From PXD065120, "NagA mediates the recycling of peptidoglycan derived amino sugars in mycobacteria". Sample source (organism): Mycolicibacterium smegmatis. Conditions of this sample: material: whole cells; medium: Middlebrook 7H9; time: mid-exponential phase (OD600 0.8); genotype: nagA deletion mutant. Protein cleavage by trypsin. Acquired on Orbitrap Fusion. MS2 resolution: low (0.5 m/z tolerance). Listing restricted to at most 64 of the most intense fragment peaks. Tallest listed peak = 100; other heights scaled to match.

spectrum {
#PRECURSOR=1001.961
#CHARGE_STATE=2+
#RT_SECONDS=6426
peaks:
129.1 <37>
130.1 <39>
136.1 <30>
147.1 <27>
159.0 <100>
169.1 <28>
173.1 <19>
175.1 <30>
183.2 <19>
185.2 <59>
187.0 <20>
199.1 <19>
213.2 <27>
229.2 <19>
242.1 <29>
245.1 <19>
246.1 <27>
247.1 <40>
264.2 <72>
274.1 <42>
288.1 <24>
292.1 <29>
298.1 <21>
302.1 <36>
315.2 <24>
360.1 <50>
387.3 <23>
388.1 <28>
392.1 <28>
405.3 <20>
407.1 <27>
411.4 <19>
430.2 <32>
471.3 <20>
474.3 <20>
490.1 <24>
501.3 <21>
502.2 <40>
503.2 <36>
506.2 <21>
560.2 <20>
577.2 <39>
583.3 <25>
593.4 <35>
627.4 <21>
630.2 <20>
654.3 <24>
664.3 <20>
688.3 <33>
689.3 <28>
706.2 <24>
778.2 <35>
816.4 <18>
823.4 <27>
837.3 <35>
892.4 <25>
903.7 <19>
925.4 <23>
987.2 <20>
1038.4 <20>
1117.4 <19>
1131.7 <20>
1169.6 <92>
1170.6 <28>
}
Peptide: QYIDWQPFFNAWEMK (0.99)
Modifications: none
Elemental formula: C97H127N21O24S
Monoisotopic mass: 2001.9084 Da
Explained intensity: 41%
Order taken from the database: Q1-Y2, D4-W5, P7-F8, E13-M14
Annotated peaks: 129.1 is y1-18, 136.1 is immonium Y, 147.1 is y1, 159.0 is immonium W, 264.2 is a2, 274.1 is b2-18, 292.1 is b2, 387.3 is b3-18, 388.1 is b3-17, 405.3 is b3, 407.1 is y3, 502.2 is b4-18, 593.4 is y4, 664.3 is y5, 688.3 is b5-18, 706.2 is b5, 778.2 is y6, 816.4 is b6-18, 925.4 is y7, 1169.6 is y9, 1170.6 is y9 13C